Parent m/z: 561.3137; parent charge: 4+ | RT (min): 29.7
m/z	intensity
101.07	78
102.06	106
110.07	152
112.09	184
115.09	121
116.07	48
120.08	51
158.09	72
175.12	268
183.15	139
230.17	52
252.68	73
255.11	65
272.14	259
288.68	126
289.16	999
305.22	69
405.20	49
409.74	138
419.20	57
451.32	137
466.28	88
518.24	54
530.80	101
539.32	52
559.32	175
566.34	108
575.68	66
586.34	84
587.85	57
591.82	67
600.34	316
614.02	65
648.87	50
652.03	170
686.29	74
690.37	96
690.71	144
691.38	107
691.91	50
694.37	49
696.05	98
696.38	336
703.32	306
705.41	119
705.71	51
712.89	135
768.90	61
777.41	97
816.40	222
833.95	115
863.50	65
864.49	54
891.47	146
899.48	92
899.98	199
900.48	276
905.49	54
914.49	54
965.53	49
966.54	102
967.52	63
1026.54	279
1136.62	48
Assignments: 175.12 = y1 +R | 289.16 = y2 +N | 518.24 = y4 +ND | 703.32 = y6 +GQ | 816.40 = y7 +L | 1026.54 = y9 +PI | 591.82 = y10^2 +R | 712.89 = y12^2 +IE | 777.41 = y13^2 +E | 833.95 = y14^2 +L | 891.47 = y15^2 +D | 288.68 = b2^2 +(tmtpro)-RD | 409.74 = b4^2 +LE | 466.28 = b5^2 +I | 530.80 = b6^2 +E | 575.68 = b12^3 | 652.03 = b14^3 +ND | 158.09 = y1-NH3 | 272.14 = y2-NH3 | 686.29 = y6-NH3 | 559.32 = b2-NH3 | 600.34 = b7-NH3^2 | 648.87 = b8-NH3^2 | 705.41 = b9-NH3^2 | 101.07 = imm Q | 102.06 = imm E | 112.09 = imm R-NH3 | 305.22 = intact tag
Call: (tmtpro)-RDLEIERPILGQNDNR
Reliability: 99%
PTMs: a TMTpro tag on the N-terminus | Elemental formula: C88[13C]7H161N29[15N]2O31 | Explained intensity: 59% | Cleavages seen: 12 of 15 | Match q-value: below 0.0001 | Taxon: Mus musculus | Order not shown by the fragments: P8-I9, G11-Q12, N13-D14

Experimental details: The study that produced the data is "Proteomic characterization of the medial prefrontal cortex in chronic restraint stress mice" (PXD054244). Sample origin: Mus musculus. The sample: material: medial prefrontal cortex. The proteins had been digested by trypsin. The instrument was Orbitrap Fusion Lumos.